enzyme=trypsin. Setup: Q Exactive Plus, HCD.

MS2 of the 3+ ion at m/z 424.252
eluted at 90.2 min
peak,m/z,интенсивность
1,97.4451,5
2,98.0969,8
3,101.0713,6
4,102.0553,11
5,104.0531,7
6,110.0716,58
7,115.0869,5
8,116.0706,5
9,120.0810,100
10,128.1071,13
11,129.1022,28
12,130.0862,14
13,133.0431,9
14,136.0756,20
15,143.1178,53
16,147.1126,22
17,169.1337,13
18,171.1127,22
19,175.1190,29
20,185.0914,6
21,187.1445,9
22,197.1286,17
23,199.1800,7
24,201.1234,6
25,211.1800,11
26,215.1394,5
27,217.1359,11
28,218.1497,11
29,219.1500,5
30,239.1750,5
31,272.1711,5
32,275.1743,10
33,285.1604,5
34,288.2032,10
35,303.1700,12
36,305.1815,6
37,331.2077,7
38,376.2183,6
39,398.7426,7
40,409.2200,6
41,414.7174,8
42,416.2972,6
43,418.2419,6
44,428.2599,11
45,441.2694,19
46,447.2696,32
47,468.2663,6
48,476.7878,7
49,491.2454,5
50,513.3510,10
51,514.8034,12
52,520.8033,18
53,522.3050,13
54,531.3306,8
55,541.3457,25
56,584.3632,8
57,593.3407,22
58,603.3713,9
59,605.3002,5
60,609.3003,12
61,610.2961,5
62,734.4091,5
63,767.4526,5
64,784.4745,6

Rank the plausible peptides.
RTGLLHALSFR
Confidence: 0.99

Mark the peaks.
m/z 110.0716: immonium H
m/z 120.0810: immonium F
m/z 175.1190: y(1)
m/z 409.2200: y(3)
m/z 428.2599: b(4)
m/z 513.3510: a(5)
m/z 522.3050: y(4)
m/z 541.3457: b(5)
m/z 593.3407: y(5)

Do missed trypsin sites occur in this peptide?
The number of missed sites is 1: after R1.